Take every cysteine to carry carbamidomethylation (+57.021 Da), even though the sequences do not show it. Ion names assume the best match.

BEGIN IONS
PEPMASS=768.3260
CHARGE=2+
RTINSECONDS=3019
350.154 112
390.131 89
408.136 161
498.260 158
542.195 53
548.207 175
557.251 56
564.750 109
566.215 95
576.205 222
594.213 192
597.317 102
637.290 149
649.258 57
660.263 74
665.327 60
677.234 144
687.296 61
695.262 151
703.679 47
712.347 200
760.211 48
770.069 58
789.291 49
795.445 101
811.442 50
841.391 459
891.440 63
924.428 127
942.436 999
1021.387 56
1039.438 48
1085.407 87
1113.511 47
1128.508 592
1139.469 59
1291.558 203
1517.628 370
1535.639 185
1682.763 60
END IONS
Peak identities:
498.260 y4
597.317 y5
712.347 y6
841.391 y7
942.436 y8
1128.508 y9
564.750 y9²⁺
1291.558 y10
408.136 b3
594.213 b4
695.262 b5
1139.469 b9
924.428 y8-H2O
637.290 y10-H2O²⁺
390.131 b3-H2O
576.205 b4-H2O
1535.639 p
Suggested sequence: EDYWTEDVTYSK (confidence 99%)
Chemical formula: C69H94N14O26
Calculated mass: 1534.6464 Da
Matched intensity: 68%
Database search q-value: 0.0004
Precursor neutral mass: 1534.637 Da

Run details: Digested with trypsin. Instrument of acquisition: timsTOF Pro.